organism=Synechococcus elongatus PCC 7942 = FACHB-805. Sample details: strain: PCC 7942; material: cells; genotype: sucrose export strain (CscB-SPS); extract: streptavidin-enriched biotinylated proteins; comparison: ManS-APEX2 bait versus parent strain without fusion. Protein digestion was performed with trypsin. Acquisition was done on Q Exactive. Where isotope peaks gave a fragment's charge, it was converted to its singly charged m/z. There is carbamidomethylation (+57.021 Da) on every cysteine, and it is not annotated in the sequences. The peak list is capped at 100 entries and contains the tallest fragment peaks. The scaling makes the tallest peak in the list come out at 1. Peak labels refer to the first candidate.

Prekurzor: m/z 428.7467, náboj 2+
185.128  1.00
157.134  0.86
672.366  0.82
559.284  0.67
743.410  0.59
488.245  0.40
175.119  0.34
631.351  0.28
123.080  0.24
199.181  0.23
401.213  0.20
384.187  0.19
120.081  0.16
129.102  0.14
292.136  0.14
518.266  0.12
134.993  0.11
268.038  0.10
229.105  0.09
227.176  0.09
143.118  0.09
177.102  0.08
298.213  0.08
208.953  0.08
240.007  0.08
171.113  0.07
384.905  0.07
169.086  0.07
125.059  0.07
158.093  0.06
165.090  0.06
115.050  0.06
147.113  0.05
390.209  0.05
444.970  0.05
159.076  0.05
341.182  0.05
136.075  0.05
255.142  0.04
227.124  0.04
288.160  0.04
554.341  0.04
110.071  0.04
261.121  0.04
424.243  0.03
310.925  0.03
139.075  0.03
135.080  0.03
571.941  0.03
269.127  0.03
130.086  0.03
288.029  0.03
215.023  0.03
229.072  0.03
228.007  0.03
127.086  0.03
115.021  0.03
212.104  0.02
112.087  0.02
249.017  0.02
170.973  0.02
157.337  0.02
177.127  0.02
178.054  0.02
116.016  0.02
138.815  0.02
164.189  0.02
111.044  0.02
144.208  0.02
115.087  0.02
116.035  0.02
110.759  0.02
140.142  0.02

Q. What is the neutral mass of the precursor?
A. 855.479 Da, obtained as 2 × (m/z − 1.00728).

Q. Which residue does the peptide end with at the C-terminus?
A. Arginine [R].

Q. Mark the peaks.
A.
y1 +R 175.12
y3 +PE 401.21
y4 +S 488.25
y5 +A 559.28
y6 +L 672.37
y7 +A 743.41
b2 +IA 185.13
b3 +L 298.21
y1-NH3 158.09
y3-NH3 384.19
a2 157.13
internal AS 159.08
imm R-NH3 112.09

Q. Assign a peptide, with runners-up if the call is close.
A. IALASPER
Assignment confidence: 99%